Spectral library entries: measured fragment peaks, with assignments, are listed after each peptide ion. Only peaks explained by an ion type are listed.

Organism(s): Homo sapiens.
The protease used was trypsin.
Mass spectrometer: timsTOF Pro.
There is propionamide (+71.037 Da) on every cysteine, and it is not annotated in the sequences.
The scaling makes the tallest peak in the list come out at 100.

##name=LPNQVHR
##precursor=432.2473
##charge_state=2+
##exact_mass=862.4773
No.	mz	int	annotation
1	318.669	7	y5-NH3++
2	367.190	22	y6-NH3++
3	375.706	72	y6++
4	423.240	8	parent-H2O++
5	539.307	34	y4
6	636.319	13	y5-NH3
7	653.352	100	y5
8	733.384	8	y6-NH3
9	750.402	50	y6
Confidence: 85%

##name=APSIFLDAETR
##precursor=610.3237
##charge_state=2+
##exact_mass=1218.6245
No.	mz	int	annotation
1	259.141	7	y2-NH3
2	276.171	9	y2
3	341.221	5	a4
4	351.204	7	b4-H2O
5	369.210	9	b4
6	445.247	18	PSIF internal
7	476.247	25	y4
8	517.274	5	y9-H2O++
9	574.803	6	y10++
10	591.274	49	y5
11	704.361	69	y6
12	851.426	100	y7
13	964.512	25	y8
14	1051.541	59	y9
15	1148.588	5	y10
Confidence: 99%

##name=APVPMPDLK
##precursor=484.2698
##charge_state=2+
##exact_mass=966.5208
No.	mz	int	annotation
1	260.201	7	y2
2	326.173	5	PDL internal
3	350.693	5	y6++
4	357.214	3	y3-H2O
5	375.225	12	y3
6	400.221	2	y7++
7	441.180	11	PMPD internal
8	454.268	12	y4-H2O
9	472.278	67	y4
10	554.269	10	PMPDL internal
11	603.319	11	y5
12	700.369	100	y6
13	708.339	3	b7
14	799.438	22	y7
15	896.489	4	y8
Confidence: 99%

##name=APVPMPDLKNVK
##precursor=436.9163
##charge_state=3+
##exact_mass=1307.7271
No.	mz	int	annotation
1	326.171	4	PDL internal
2	344.128	3	MPD internal
3	360.226	7	y3
4	407.244	15	y7++
5	441.180	7	PMPD internal
6	457.212	3	MPDL internal
7	471.296	4	y4-NH3
8	488.320	6	y4
9	521.293	7	y9++
10	601.402	14	y5
11	716.429	10	y6
12	796.461	5	y7-NH3
13	813.486	100	y7
14	944.519	12	y8
15	945.522	13	y8 isotope
Confidence: 99%